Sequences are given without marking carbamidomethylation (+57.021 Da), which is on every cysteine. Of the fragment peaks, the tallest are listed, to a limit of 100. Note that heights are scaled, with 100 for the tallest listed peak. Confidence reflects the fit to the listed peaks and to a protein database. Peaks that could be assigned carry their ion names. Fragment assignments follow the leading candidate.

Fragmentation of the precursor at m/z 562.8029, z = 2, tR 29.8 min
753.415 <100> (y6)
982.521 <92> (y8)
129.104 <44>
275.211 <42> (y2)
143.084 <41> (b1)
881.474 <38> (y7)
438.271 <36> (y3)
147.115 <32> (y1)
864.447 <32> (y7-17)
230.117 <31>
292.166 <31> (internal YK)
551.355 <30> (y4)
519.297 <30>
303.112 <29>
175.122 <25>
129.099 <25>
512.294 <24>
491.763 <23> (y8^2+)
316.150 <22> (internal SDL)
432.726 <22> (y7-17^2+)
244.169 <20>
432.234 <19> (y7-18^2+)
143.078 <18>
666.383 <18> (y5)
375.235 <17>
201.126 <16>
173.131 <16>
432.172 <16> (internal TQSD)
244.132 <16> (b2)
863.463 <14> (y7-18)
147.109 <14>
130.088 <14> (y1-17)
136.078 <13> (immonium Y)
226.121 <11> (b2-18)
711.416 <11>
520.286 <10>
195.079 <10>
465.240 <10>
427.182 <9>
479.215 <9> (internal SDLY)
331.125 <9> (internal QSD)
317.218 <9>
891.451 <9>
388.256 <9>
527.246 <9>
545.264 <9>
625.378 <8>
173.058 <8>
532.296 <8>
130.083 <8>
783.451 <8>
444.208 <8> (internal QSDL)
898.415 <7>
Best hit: [+43.0058]-VTQSDLYKK, 0.99
Modified residues: carbamylation on the N-terminus; Molecular formula: C49H81N13O17; Monoisotopic mass: 1123.5873 Da; Precursor error: +3.5 ppm; Explained intensity: 60%; Backbone bonds with an ion: 8 of 8; Source protein: Tumor protein D54 (TPD52L2, O43399); Neutral mass: 1123.591 Da; Residues whose order the peaks leave open: none

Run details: Sample source (organism): Homo sapiens. Sample details: clinical group: histologically normal; time: adult; material: CD4+ T cells; extract: basic reversed-phase peptide fractionation; method: basic reversed-phase fractionation, LTQ Orbitrap Elite; fraction: 21. Cleaved with trypsin. Fragmentation was carried out by HCD.